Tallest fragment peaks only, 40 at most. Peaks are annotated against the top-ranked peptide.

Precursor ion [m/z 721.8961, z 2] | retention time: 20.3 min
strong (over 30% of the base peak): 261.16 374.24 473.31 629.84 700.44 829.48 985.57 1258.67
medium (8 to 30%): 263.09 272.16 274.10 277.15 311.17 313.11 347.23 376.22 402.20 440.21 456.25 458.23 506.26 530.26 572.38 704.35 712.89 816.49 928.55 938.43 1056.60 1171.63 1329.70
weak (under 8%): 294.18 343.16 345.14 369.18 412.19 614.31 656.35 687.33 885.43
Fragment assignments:
- 261.16: y2 +NK
- 374.24: y3 +I
- 473.31: y4 +V
- 572.38: y5 +V
- 700.44: y7 +GA
- 829.48: y8 +E
- 928.55: y9 +V
- 985.57: y10 +G
- 1056.60: y11 +A
- 1171.63: y12 +N[Deamidated]
- 1258.67: y13 +S
- 629.84: y13^2+
- 1329.70: y14 +A
- 272.16: b3 +IAS
- 458.23: b5 +N[Deamidated]A
- 614.31: b7 +GV
- 656.35: y14-18^2+
- 369.18: b4-18
- 440.21: b5-18
- 712.89: p-18^2+
- 274.10: int. ASN[Deamidated]
- 343.16: int. N[Deamidated]AGV
Candidate: IASN[Deamidated]AGVEGAVVINK [almost certain, 99%]
Precursor error: -0.0 ppm
Matched intensity: 78%
Bonds covered: 12 of 14
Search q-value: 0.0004
Protein match: Chaperonin GroEL 1 (groEL1, Q1D3Y5)
Organism: Myxococcus xanthus
Measured neutral mass: 1441.778 Da
Stretches of unproven order: G9-A10, N14-K15

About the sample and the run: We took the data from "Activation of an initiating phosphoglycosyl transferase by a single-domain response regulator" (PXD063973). The specimen is from Myxococcus xanthus DK 1622. Experimental condition: strain: DK1622 background; material: cells. Digested with trypsin. Spectra were recorded on Orbitrap Exploris 480 using HCD fragmentation.